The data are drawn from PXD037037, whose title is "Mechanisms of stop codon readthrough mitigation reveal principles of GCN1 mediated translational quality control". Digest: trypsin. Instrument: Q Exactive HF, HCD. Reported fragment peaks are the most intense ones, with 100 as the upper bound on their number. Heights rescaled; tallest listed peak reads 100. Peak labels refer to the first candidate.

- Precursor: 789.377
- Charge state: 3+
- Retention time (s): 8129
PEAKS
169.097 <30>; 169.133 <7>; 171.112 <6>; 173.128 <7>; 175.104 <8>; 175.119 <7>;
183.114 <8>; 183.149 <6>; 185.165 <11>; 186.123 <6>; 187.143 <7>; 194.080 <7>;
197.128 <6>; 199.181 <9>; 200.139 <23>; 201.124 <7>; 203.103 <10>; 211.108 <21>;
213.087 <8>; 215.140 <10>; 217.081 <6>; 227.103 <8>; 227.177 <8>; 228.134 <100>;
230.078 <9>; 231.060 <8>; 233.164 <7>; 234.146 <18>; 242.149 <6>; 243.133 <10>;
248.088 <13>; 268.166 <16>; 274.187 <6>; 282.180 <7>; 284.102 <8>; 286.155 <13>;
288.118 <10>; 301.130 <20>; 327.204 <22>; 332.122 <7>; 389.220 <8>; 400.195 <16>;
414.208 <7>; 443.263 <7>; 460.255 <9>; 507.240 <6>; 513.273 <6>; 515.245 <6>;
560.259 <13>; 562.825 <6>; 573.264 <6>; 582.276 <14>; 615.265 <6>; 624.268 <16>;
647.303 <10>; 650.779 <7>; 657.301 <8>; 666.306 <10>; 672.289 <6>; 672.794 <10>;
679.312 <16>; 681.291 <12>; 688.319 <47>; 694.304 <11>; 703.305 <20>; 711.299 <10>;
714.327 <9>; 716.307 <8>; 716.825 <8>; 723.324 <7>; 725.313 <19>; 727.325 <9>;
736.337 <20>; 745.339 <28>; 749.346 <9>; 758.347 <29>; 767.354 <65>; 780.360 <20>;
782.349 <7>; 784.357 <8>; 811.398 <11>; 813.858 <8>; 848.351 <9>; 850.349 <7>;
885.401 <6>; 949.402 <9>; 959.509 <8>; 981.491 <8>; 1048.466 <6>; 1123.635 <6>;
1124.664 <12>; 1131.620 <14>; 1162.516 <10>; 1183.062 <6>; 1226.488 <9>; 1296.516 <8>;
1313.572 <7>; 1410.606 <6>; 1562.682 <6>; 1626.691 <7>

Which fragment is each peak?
{"234.146": "y2", "507.240": "y5", "711.299": "y7", "848.351": "y8", "949.402": "y9", "1226.488": "y11", "1410.606": "y13", "1626.691": "y15", "813.858": "y15++", "228.134": "b2", "327.204": "b3", "513.273": "b4", "647.303": "y7-CH4SO", "784.357": "y8-CH4SO", "885.401": "y9-CH4SO", "1048.466": "y10-CH4SO", "1162.516": "y11-CH4SO", "211.108": "b2-NH3", "200.139": "a2", "288.118": "internal TDA", "400.195": "internal VWN"}

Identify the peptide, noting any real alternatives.
VQVWNITDALNYTHGM[Oxidation]SGESK (confidence 0.99)